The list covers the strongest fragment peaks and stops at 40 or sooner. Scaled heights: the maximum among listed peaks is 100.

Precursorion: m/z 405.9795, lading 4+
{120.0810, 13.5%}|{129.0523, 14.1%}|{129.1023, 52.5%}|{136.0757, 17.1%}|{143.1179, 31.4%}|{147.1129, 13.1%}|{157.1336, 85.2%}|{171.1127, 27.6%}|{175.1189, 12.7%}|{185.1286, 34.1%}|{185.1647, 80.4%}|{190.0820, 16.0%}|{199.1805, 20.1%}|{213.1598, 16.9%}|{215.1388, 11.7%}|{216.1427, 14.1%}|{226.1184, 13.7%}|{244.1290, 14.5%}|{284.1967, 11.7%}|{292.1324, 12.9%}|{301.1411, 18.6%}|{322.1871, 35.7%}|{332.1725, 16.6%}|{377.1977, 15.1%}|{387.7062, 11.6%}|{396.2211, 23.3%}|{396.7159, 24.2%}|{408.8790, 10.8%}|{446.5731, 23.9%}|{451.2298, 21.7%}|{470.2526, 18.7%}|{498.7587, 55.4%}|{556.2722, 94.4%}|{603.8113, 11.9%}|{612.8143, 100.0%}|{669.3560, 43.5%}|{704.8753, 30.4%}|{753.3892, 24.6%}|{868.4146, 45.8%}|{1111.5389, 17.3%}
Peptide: LVALIDKDSSKEFR
Match confidence: 99%
Elemental formula: C72H121N19O23 | Theoretical neutral mass: 1619.8883 Da | Bond coverage: 10 of 13 | Residues the ladder does not order: L1-V2, S9-K11
Matched peaks:
{120.0810, 13.5%} imm(F)|{129.0523, 14.1%} unassigned|{129.1023, 52.5%} unassigned|{136.0757, 17.1%} unassigned|{143.1179, 31.4%} int(VA-CO)|{147.1129, 13.1%} unassigned|{157.1336, 85.2%} int(AL-CO)|{171.1127, 27.6%} int(VA)|{175.1189, 12.7%} y1|{185.1286, 34.1%} int(AL)|{185.1647, 80.4%} a2|{190.0820, 16.0%} unassigned|{199.1805, 20.1%} unassigned|{213.1598, 16.9%} b2|{215.1388, 11.7%} unassigned|{216.1427, 14.1%} unassigned|{226.1184, 13.7%} y3^2|{244.1290, 14.5%} int(DK)|{284.1967, 11.7%} b3|{292.1324, 12.9%} unassigned|{301.1411, 18.6%} unassigned|{322.1871, 35.7%} y2|{332.1725, 16.6%} unassigned|{377.1977, 15.1%} y6^2|{387.7062, 11.6%} unassigned|{396.2211, 23.3%} unassigned|{396.7159, 24.2%} unassigned|{408.8790, 10.8%} y10^3|{446.5731, 23.9%} y11^3|{451.2298, 21.7%} y3|{470.2526, 18.7%} y12^3|{498.7587, 55.4%} y8^2|{556.2722, 94.4%} y9^2|{603.8113, 11.9%} y10-H2O^2|{612.8143, 100.0%} y10^2|{669.3560, 43.5%} y11^2|{704.8753, 30.4%} y12^2|{753.3892, 24.6%} y6|{868.4146, 45.8%} y7|{1111.5389, 17.3%} y9

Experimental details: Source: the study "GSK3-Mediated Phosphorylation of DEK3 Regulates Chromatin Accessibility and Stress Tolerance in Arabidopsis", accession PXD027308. The sample under study is from Arabidopsis thaliana. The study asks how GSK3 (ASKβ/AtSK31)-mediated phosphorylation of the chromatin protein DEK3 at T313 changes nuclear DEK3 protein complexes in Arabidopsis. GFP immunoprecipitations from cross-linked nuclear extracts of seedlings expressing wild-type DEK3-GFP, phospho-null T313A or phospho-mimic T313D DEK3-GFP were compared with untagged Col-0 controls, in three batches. Experimental condition: material: seedling nuclei; time: 10 days old; genotype: DEK3-GFP wild type; treatment: GFP immunoprecipitation; extract: anti-GFP pull-down of cross-linked nuclear extract. Proteolysis was carried out with trypsin. The fragmentation method was HCD, and the measurements were made on Q Exactive.